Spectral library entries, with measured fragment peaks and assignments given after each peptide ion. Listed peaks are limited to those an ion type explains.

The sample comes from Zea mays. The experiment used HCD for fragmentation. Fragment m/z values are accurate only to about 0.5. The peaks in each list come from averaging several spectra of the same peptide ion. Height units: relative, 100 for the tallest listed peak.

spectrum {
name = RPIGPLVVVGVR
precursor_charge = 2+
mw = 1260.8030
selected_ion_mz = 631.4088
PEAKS
157.09/27 "y1-H2O+"
175.14/31 "y1+"
314.26/6 "y3-NH3+"
367.28/6 "b3+"
413.42/6 "y4-NH3+"
553.55/6 "y11++"
622.78/100 "p-H2O++"
733.55/8 "b7+"
814.56/7 "b8-H2O+"
832.59/13 "b8+"
838.69/7 "y8+"
895.61/11 "y9+"
931.66/7 "b9+"
988.74/6 "b10+"
1059.71/8 "a11+"
1087.85/8 "b11+"
1088.85/6 "b11+ iso1"
1105.76/37 "y11+"
1106.76/11 "y11+ iso1"
}
Confidence: firm

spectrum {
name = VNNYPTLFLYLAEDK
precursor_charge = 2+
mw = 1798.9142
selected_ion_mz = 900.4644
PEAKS
136.03/31 "Y immonium"
147.12/11 "y1+"
197.24/17 "b2-NH3+"
214.16/60 "b2+"
262.21/15 "y2+"
311.24/19 "b3-NH3+"
328.21/51 "b3+"
373.31/11 "y3-H2O+"
462.33/15 "y4+"
463.31/18 "a4+"
575.42/20 "y5+"
738.54/27 "y6+"
851.60/18 "y7+"
998.63/26 "y8+"
999.66/10 "y8+ iso1"
1111.75/13 "y9+"
1309.80/100 "y11+"
1310.78/45 "y11+ iso1"
}
Confidence: firm

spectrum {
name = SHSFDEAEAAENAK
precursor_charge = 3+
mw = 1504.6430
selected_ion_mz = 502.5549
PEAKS
147.14/33 "y1+"
218.20/23 "y2+"
225.14/48 "b2+"
312.16/26 "b3+"
315.18/30 "y3-NH3+"
332.27/36 "y3+"
443.27/22 "y4-H2O+ or b8-H2O++"
461.29/43 "y4+"
532.37/86 "y5+"
556.30/20 "b5-H2O+"
574.31/39 "b5+"
603.36/100 "y6+"
604.32/23 "y6+ iso1"
685.33/25 "b6-H2O+"
703.35/74 "b6+"
704.39/22 "b6+ iso1"
714.45/27 "y7-H2O+"
732.45/39 "y7+"
756.37/24 "b7-H2O+"
774.38/53 "b7+"
903.47/24 "b8+"
}
Confidence: firm